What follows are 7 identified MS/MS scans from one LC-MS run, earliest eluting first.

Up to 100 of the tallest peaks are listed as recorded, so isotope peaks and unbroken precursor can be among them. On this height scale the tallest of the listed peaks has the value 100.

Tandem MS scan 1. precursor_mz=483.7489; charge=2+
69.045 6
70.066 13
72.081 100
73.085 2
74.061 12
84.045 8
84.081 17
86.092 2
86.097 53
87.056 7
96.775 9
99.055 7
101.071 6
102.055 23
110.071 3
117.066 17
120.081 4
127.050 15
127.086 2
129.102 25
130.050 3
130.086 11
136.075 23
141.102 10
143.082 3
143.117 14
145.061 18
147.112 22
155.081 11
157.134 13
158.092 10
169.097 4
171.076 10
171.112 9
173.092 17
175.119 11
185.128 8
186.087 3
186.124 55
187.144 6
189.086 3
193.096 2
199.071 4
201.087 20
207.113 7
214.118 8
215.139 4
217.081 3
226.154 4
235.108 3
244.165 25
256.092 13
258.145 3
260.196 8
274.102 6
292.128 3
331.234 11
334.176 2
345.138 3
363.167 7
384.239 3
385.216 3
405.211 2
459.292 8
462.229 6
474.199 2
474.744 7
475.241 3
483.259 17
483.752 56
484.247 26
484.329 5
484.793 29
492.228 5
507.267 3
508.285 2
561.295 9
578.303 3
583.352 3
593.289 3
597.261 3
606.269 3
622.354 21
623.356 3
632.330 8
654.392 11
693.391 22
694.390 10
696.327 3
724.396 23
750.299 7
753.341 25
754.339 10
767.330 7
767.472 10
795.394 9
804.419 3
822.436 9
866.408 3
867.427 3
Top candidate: GSEAYQALK
Estimated confidence: almost certain
Modified residues: none
Molecular formula: C42H67N11O15
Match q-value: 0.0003
Precursor neutral mass: 965.483 Da
Fragment ions:
147.112  y1 +K
260.196  y2 +L
331.234  y3 +A
459.292  y4 +Q
622.354  y5 +Y
693.391  y6 +A
822.436  y7 +E
145.061  b2 +GS
274.102  b3 +E
345.138  b4 +A
129.102  y1-H2O
130.086  y1-NH3
804.419  y7-H2O
127.050  b2-H2O
256.092  b3-H2O
117.066  a2
474.744  precursor-H2O++
363.167  int AYQ
84.045  imm. E-H2O
84.081  imm. K-NH3
86.097  imm. L/I
101.071  imm. Q
102.055  imm. E
136.075  imm. Y
475.241  precursor-H2O++ isotope
623.356  y5 isotope
694.390  y6 isotope

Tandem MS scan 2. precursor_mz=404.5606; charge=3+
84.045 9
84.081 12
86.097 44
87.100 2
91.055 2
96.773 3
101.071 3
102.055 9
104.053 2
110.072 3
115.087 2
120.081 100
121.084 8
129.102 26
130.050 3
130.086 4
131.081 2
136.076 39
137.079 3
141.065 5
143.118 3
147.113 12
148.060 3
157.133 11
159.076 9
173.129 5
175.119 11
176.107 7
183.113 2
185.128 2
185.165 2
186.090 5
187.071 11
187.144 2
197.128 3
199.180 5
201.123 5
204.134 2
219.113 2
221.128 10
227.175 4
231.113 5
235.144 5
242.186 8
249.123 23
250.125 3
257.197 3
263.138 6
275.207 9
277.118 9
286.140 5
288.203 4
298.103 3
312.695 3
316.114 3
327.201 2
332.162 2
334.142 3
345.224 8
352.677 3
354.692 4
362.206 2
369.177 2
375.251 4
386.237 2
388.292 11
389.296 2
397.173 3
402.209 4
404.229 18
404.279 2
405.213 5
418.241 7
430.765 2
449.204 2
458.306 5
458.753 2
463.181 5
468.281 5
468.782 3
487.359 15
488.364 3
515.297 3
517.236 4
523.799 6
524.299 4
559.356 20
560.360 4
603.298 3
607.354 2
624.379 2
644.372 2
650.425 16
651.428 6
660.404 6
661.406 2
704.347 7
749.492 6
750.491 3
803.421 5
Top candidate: FEGEVYVLKK
Estimated confidence: almost certain
Modified residues: none
Molecular formula: C58H90N12O16
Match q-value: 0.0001
Precursor neutral mass: 1210.660 Da
Fragment ions:
147.113  y1 +K
275.207  y2 +K
388.292  y3 +L
487.359  y4 +V
650.425  y5 +Y
749.492  y6 +V
375.251  y6++
468.281  y8++ +GE
277.118  b2 +FE
334.142  b3 +G
463.181  b4 +E
129.102  y1-H2O
130.086  y1-NH3
257.197  y2-H2O
430.765  y7-H2O++
523.799  y9-H2O++
249.123  a2
159.076  int EG-CO
187.071  int EG
235.144  int VY-CO
242.186  int LK
263.138  int VY
286.140  int GEV
298.103  int EGE-H2O
316.114  int EGE
362.206  int VYV
449.204  int GEVY
84.045  imm. E-H2O
84.081  imm. K-NH3
86.097  imm. L/I
102.055  imm. E
120.081  imm. F
136.076  imm. Y
87.100  imm. L/I isotope
121.084  imm. F isotope
137.079  imm. Y isotope
250.125  a2 isotope
389.296  y3 isotope
468.782  y8++ isotope
488.364  y4 isotope
524.299  y9-H2O++ isotope
651.428  y5 isotope
750.491  y6 isotope

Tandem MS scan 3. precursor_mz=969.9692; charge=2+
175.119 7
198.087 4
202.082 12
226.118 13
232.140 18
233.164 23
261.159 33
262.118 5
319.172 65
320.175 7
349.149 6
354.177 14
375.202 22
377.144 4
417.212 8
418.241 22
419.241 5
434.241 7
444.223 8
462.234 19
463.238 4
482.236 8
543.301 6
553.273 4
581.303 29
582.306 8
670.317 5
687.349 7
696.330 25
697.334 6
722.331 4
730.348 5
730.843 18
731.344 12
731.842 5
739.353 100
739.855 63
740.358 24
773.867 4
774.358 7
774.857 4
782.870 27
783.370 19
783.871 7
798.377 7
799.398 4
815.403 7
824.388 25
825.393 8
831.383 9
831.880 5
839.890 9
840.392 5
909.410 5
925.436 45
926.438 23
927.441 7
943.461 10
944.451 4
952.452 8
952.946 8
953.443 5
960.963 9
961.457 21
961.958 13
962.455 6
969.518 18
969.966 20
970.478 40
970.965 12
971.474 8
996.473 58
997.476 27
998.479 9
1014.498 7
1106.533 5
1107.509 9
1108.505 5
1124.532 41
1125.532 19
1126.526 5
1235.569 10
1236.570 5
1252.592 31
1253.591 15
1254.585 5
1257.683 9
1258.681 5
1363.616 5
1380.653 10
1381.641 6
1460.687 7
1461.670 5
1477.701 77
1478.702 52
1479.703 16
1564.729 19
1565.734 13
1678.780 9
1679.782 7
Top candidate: IFNSPQQQATQDYVSGR
Estimated confidence: almost certain
Modified residues: none
Molecular formula: C83H127N25O29
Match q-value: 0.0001
Precursor neutral mass: 1937.924 Da
Fragment ions:
175.119  y1 +R
232.140  y2 +G
319.172  y3 +S
418.241  y4 +V
581.303  y5 +Y
696.330  y6 +D
824.388  y7 +Q
925.436  y8 +T
996.473  y9 +A
1124.532  y10 +Q
1252.592  y11 +Q
1380.653  y12 +Q
1477.701  y13 +P
739.353  y13++
1564.729  y14 +S
782.870  y14++
1678.780  y15 +N
839.890  y15++
261.159  b2 +IF
375.202  b3 +N
462.234  b4 +S
687.349  b6 +PQ
815.403  b7 +Q
943.461  b8 +Q
1014.498  b9 +A
1107.509  y10-NH3
1235.569  y11-NH3
1363.616  y12-NH3
730.348  y13-H2O++
730.843  y13-NH3++
773.867  y14-H2O++
774.358  y14-NH3++
831.383  y15-NH3++
444.223  b4-H2O
670.317  b6-NH3
798.377  b7-NH3
233.164  a2
434.241  a4
960.963  precursor-H2O++
961.457  precursor-NH3++
969.966  precursor++
202.082  int NS
226.118  int PQ
262.118  int FN
349.149  int FNS
354.177  int PQQ
482.236  int PQQQ
553.273  int PQQQA
320.175  y3 isotope
419.241  y4 isotope
463.238  b4 isotope
582.306  y5 isotope
697.334  y6 isotope
731.344  y13-NH3++ isotope
731.842  y13-NH3++ 2nd isotope
739.855  y13++ isotope
740.358  y13++ 2nd isotope
774.857  y14-NH3++ isotope
783.370  y14++ isotope
783.871  y14++ 2nd isotope
825.393  y7 isotope
831.880  y15-NH3++ isotope
840.392  y15++ isotope
926.438  y8 isotope
927.441  y8 2nd isotope
961.958  precursor-NH3++ isotope
962.455  precursor-NH3++ 2nd isotope
997.476  y9 isotope
998.479  y9 2nd isotope
1108.505  y10-NH3 isotope
1125.532  y10 isotope
1126.526  y10 2nd isotope
1236.570  y11-NH3 isotope
1253.591  y11 isotope
1254.585  y11 2nd isotope
1478.702  y13 isotope
1479.703  y13 2nd isotope
1565.734  y14 isotope
1679.782  y15 isotope

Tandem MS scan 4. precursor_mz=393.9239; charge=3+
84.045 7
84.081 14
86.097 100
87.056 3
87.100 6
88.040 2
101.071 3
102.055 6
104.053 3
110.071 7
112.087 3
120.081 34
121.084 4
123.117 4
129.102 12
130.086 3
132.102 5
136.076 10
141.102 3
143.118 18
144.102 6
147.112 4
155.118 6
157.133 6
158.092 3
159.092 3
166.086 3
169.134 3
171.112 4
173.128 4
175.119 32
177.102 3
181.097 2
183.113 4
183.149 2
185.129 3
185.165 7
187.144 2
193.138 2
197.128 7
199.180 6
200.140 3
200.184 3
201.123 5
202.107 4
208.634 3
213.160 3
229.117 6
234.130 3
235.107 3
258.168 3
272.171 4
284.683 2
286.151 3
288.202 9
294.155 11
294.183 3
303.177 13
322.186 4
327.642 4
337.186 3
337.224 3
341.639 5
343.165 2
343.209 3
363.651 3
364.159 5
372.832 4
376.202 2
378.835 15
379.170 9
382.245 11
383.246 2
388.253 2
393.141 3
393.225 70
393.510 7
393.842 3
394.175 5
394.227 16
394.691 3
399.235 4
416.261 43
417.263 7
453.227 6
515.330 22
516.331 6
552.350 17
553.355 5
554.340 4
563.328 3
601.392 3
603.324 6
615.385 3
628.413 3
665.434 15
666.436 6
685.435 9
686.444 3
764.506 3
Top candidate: KGPVIGLVLQR
Estimated confidence: almost certain
Modified residues: none
Molecular formula: C54H98N16O13
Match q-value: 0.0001
Precursor neutral mass: 1178.750 Da
Fragment ions:
175.119  y1 +R
303.177  y2 +Q
416.261  y3 +L
208.634  y3++
515.330  y4 +V
258.168  y4++
628.413  y5 +L
685.435  y6 +G
382.245  b4
552.350  b6 +IG
665.434  b7 +L
764.506  b8 +V
158.092  y1-NH3
286.151  y2-NH3
399.235  y3-NH3
183.113  b4-NH3++
143.118  int IG-CO
169.134  int PV-CO
171.112  int IG
185.165  int VI-CO
197.128  int PV
213.160  int VI
84.045  imm. Q-NH3
84.081  imm. K-NH3
86.097  imm. L/I
101.071  imm. Q
112.087  imm. R-NH3
87.100  imm. L/I isotope
383.246  b4 isotope
417.263  y3 isotope
516.331  y4 isotope
553.355  b6 isotope
666.436  b7 isotope
686.444  y6 isotope

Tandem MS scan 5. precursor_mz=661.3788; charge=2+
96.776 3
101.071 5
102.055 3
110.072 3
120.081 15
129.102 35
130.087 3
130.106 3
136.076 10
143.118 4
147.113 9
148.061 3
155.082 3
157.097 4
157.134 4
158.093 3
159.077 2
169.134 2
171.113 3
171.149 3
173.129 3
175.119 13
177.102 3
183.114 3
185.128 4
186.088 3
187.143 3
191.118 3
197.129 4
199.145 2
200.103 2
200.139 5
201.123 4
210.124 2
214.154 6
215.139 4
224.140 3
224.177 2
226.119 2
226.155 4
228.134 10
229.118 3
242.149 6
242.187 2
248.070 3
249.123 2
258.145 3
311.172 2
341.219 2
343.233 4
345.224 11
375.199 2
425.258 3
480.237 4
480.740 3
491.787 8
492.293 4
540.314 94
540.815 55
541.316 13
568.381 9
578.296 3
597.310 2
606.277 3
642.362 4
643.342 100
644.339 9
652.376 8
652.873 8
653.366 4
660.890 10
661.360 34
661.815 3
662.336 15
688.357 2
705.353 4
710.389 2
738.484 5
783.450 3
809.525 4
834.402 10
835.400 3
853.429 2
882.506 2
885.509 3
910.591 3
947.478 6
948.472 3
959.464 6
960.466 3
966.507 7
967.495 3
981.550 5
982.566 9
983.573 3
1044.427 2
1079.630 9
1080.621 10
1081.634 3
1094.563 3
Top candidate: QIVGTLLEVHGR
Estimated confidence: highly likely
Modified residues: none
Molecular formula: C58H100N18O17
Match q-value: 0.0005
Precursor neutral mass: 1320.743 Da
Fragment ions:
175.119  y1 +R
597.310  y5
710.389  y6 +L
981.550  y9 +GTL
1080.621  y10 +V
242.149  b2 +QI
341.219  b3 +V
158.093  y1-NH3
224.140  b2-H2O
101.071  a1
214.154  a2
652.376  precursor-H2O++
652.873  precursor-NH3++
102.055  imm. E
110.072  imm. H
1081.634  y10 isotope

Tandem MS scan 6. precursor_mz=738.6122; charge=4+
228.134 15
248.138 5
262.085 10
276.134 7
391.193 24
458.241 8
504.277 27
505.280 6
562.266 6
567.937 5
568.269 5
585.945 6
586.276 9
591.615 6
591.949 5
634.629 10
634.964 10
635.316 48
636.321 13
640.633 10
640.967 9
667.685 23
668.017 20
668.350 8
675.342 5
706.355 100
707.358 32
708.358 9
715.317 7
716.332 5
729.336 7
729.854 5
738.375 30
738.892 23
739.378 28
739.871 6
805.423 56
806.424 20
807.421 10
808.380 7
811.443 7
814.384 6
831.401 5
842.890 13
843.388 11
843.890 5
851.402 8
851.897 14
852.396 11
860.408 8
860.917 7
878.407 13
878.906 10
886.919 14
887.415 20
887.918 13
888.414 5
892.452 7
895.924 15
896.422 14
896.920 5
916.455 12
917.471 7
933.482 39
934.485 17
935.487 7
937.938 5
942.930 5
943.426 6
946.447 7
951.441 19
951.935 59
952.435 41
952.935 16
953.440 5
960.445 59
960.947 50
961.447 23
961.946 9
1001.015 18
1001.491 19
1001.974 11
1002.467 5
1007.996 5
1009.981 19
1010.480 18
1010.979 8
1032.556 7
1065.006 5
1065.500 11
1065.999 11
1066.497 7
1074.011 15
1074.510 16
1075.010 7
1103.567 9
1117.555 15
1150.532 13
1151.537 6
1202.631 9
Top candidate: QQLINTHQTHGTDTGSAEVQVAMLSER
Estimated confidence: highly likely
Modified residues: none
Molecular formula: C121H199N39O45S
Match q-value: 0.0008
Precursor neutral mass: 2950.420 Da
Fragment ions:
391.193  y3 +SER
504.277  y4 +L
635.316  y5 +M
706.355  y6 +A
805.423  y7 +V
933.482  y8 +Q
1032.556  y9 +V
860.408  b16++
895.924  b17++ +A
960.445  b18++ +E
640.633  b18+++
1009.981  b19++ +V
1074.011  b20++ +Q
916.455  y8-NH3
458.241  y8-H2O++
729.336  b13-NH3++
808.380  b15-NH3++
851.402  b16-H2O++
851.897  b16-NH3++
886.919  b17-H2O++
887.415  b17-NH3++
951.441  b18-H2O++
951.935  b18-NH3++
1065.006  b20-H2O++
1065.500  b20-NH3++
228.134  int IN
505.280  y4 isotope
636.321  y5 isotope
640.967  b18+++ isotope
707.358  y6 isotope
708.358  y6 2nd isotope
806.424  y7 isotope
807.421  y7 2nd isotope
852.396  b16-NH3++ isotope
860.917  b16++ isotope
887.918  b17-NH3++ isotope
888.414  b17-NH3++ 2nd isotope
896.422  b17++ isotope
896.920  b17++ 2nd isotope
934.485  y8 isotope
935.487  y8 2nd isotope
952.435  b18-NH3++ isotope
952.935  b18-NH3++ 2nd isotope
953.440  b18-NH3++ 3rd isotope
960.947  b18++ isotope
961.447  b18++ 2nd isotope
961.946  b18++ 3rd isotope
1010.480  b19++ isotope
1010.979  b19++ 2nd isotope
1065.999  b20-NH3++ isotope
1066.497  b20-NH3++ 2nd isotope
1074.510  b20++ isotope
1075.010  b20++ 2nd isotope

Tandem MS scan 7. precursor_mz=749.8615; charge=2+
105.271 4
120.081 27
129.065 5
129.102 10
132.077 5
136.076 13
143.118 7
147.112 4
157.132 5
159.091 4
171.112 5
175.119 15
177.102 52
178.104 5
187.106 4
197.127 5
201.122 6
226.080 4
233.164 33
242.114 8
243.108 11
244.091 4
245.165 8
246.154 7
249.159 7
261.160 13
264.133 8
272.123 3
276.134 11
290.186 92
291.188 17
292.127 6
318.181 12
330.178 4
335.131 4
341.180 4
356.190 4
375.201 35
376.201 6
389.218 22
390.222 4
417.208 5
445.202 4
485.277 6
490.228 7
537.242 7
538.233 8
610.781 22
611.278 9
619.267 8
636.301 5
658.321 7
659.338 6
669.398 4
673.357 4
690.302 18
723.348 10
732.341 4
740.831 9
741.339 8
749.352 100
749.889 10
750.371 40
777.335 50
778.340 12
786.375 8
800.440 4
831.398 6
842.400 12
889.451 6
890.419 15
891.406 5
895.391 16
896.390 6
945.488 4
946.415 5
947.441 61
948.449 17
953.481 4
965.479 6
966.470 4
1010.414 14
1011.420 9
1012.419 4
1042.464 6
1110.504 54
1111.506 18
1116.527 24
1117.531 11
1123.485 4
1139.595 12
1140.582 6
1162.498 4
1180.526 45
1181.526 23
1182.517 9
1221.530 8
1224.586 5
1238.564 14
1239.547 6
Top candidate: LFQYGLSAEDEAR
Estimated confidence: almost certain
Modified residues: none
Molecular formula: C66H99N17O23
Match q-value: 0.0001
Precursor neutral mass: 1497.708 Da
Fragment ions:
175.119  y1 +R
246.154  y2 +A
375.201  y3 +E
490.228  y4 +D
619.267  y5 +E
690.302  y6 +A
777.335  y7 +S
890.419  y8 +L
947.441  y9 +G
1110.504  y10 +Y
1238.564  y11 +Q
261.160  b2 +LF
389.218  b3 +Q
1221.530  y11-NH3
610.781  y11-H2O++
233.164  a2
143.118  int GL-CO
171.112  int GL
201.122  int LS
264.133  int QY-CO
276.134  int FQ
292.127  int QY
120.081  imm. F
136.076  imm. Y
376.201  y3 isotope
390.222  b3 isotope
611.278  y11-H2O++ isotope
778.340  y7 isotope
948.449  y9 isotope
1111.506  y10 isotope

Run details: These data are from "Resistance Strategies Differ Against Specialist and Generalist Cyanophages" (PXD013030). Sample details: organism: Synechococcus; treatment: cyanophage infection. The digest was prepared with trypsin. Spectra were recorded on Q Exactive using HCD fragmentation.